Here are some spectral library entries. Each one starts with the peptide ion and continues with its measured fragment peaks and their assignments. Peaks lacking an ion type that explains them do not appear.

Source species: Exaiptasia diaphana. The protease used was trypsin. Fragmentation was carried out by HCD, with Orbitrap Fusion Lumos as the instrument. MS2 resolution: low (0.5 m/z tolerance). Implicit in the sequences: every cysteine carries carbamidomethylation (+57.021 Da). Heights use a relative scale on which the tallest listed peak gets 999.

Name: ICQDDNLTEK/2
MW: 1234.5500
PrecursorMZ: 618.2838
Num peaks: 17
129.1 377 y1-H2O
147.1 160 y1
274.1 142 b2
276.1 83 y2
377.2 113 y3
385.2 128 b3-NH3
417.7 341 y7^2+
604.2 74 y5
719.3 107 y6
834.3 999 y7
835.3 212 y7 isotope
945.3 171 y8-NH3
946.3 96 y8-NH3 isotope
962.4 250 y8
963.4 127 y8 isotope
1122.3 134 y9
1123.3 97 y9 isotope
Match probability: 99%

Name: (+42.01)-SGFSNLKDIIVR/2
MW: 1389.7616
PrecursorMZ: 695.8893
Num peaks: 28
120.0 999 Imm-F
159.0 194 a2
169.0 187 b2-H2O
175.0 448 y1
274.2 261 y2
306.1 270 a3
334.1 378 b3
387.2 220 y3
421.2 153 b4
500.2 408 y4
501.2 136 y4 isotope
529.2 323 y9^2+
603.1 399 y10^2+
615.3 483 y5
616.2 132 y5 isotope
631.4 558 y11^2+
648.1 212 b6
687.2 419 prec-H2O^2+
743.4 568 y6
744.3 277 y6 isotope
856.5 454 y7
891.3 199 b8
953.4 153 y8-NH3
970.5 333 y8
1040.5 261 y9-NH3
1041.5 157 y9-NH3 isotope
1057.5 799 y9
1058.5 357 y9 isotope
Match probability: 99%

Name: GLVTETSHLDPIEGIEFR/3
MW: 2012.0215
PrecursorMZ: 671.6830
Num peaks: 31
120.0 190 Imm-F
143.1 647 a2
171.1 414 b2
270.1 187 b3
322.2 292 y2
371.2 97 b4
451.1 102 y3
518.4 89 b10-H2O^2+
538.2 104 y9^2+
547.2 102 y4-NH3
621.2 407 y5
622.2 210 y5 isotope
663.1 136 y11^2+
706.9 134 y12^2+
750.3 746 y6
751.2 277 y6 isotope
757.5 214 y13^2+
807.3 177 b8-H2O
863.4 260 y7
872.6 999 y15^2+
913.1 110 y16-H2O^2+
922.0 542 y16^2+
960.4 985 y8
961.4 432 y8 isotope
1053.4 371 b10
1054.4 227 b10 isotope
1075.4 442 y9
1076.4 305 y9 isotope
1150.4 93 b11
1188.5 295 y10
1189.5 170 y10 isotope
Match probability: 99%